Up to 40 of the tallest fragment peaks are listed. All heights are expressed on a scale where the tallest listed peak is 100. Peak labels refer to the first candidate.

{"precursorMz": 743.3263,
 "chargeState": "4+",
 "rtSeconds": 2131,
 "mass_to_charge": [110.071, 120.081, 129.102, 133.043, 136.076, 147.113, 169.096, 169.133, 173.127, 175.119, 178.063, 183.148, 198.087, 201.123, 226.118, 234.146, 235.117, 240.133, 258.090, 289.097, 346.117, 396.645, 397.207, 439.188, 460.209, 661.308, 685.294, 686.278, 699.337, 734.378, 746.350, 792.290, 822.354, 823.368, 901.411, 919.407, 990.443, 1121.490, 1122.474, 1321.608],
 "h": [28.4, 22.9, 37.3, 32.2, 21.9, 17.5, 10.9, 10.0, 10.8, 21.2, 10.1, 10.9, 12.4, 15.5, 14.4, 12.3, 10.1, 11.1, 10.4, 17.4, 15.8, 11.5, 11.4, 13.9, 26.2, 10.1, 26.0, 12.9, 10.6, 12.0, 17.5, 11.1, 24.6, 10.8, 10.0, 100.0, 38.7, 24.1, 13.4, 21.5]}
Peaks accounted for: y1 = 147.113; y2 = 234.146; y3 = 397.207; y5 = 685.294; y6 = 822.354; y7 = 919.407; y7^2+ = 460.209; y8 = 990.443; y9 = 1121.490; y11 = 1321.608; y11^2+ = 661.308; y13^2+ = 746.350; b6 = 792.290; b6^2+ = 396.645; y1-18 = 129.102; y7-18 = 901.411; AP internal = 169.096; LS-28 internal = 173.127; LS internal = 201.123; PH internal = 235.117; PC[Carbamidomethyl] internal = 258.090; C[Carbamidomethyl]Q internal = 289.097; C[Carbamidomethyl]QG internal = 346.117; H immonium = 110.071; C(cam) immonium = 133.043; Y immonium = 136.076
Best match: MPC[Carbamidomethyl]KC[Carbamidomethyl]DIAGSAC[Carbamidomethyl]QGLSLMAPHC[Carbamidomethyl]QYSK (prob. 0.90)
Modified residues: carbamidomethylation on C3, carbamidomethylation on C5, carbamidomethylation on C12 and carbamidomethylation on C22
Formula: C121H196N36O39S6
Precursor error: -0.8 ppm
Precursor neutral mass: 2969.276 Da
Stretches of unproven order: M1-D6, I7-Q13, G14-L15, S16-L17, C22-Q23

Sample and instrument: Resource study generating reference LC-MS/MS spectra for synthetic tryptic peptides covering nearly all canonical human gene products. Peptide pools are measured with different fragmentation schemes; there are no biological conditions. The sample: run type: standard. Fragmentation | HCD. These are synthetic peptides, not a digest.